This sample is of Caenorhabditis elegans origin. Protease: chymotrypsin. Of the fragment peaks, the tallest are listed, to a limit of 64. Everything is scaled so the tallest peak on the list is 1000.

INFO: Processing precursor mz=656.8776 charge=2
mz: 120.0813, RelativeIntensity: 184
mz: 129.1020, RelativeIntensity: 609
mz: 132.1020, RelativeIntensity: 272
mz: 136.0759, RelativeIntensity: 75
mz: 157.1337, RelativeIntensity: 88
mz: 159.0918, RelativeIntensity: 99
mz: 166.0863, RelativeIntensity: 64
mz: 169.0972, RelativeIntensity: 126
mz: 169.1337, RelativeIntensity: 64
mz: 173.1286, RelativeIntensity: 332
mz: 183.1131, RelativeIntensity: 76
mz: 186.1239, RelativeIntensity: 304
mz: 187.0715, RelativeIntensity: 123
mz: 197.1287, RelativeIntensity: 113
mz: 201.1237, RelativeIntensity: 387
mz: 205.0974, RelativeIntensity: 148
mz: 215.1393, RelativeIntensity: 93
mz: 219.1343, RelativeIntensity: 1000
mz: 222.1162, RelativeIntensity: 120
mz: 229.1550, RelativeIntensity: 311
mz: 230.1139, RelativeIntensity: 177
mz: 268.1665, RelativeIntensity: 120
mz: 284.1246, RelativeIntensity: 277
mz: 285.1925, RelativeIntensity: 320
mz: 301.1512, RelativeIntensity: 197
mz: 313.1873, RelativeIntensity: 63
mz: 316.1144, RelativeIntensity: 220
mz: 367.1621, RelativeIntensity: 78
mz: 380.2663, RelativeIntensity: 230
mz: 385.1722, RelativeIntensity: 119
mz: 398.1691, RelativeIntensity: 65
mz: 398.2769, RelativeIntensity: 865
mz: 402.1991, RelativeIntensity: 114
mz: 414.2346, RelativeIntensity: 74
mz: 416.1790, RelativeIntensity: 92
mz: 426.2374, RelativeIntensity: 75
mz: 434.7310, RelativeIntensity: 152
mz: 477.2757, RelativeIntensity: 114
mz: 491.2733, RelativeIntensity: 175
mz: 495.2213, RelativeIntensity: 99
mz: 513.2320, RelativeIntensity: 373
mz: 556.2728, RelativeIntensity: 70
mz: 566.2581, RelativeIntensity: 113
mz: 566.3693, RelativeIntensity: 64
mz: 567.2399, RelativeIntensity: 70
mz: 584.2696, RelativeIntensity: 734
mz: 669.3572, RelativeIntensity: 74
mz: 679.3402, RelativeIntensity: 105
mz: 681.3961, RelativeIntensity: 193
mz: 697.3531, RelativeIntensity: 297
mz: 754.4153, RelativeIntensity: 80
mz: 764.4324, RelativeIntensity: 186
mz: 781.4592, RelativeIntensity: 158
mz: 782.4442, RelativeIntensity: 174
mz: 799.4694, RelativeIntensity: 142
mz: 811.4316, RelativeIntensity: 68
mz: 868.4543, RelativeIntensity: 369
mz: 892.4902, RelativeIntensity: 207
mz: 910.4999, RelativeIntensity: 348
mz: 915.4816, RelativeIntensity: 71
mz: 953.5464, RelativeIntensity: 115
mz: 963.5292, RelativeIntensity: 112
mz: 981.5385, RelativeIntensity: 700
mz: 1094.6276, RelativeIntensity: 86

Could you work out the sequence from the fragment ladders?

Precursor m/z 656.8776, charge 2+, neutral mass 1311.741 Da.

Starting from water plus a proton (19.018), the y series reads from the C-terminus:
y1 132.1020: +113.0842 = L/I
y2 219.1343: +87.0323 = S
y ion 915.4816: +696.3473 = a gap, left open
Beyond the last y ion, up to the whole peptide (MH+): 397.27 = a gap, left open

b series, N-terminal end first, starting from the mass of a proton (1.007):
b ion 285.1925: +284.1852 = tentatively K + R, order unknown
b ion 398.2769: +113.0844 = L/I
b ion 566.3693: +168.0924 = tentatively A + P, order unknown
b ion 681.3961: +115.0268 = D
b ion 782.4442: +101.0481 = T
b ion 910.4999: +128.0557 = Q
b ion 981.5385: +71.0386 = A
b ion 1094.6276: +113.0891 = L/I
From the final b ion to the whole peptide (MH+ minus water): 200.11 = tentatively L/I + S, or T + V, order unknown

These singly charged ions give only part of the sequence: [gap 284.1852]L[gap 168.0924]DTQALSL. L stands for leucine or isoleucine, which have the same mass.

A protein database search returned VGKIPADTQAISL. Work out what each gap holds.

284.1852: VGK, 284.185 by calculation
168.0924: PA, 168.090 by calculation
Peptide mass: 1311.740 Da (calculated).

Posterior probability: 99%
Peak identities:
219.1343: y2
398.2769: b4
584.2696: int. PADTQA
981.5385: b10
129.1020: a2
201.1237: y2-18
513.2320: int. PADTQ
910.4999: b9
285.1925: b3
186.1239: int. GK
284.1246: int. PAD
132.1020: y1
380.2663: b4-18
892.4902: b9-18
301.1512: int. TQA
681.3961: b7
764.4324: b8-18
230.1139: int. TQ
491.2733: b10^2
782.4442: b8
169.0972: int. PA
187.0715: int. AD
268.1665: b3-17
385.1722: int. PADT
953.5464: a10
963.5292: b10-18
416.1790: int. ADTQ
1094.6276: b11
414.2346: int. TQAI
915.4816: y9
566.3693: b6
313.1873: int. QAI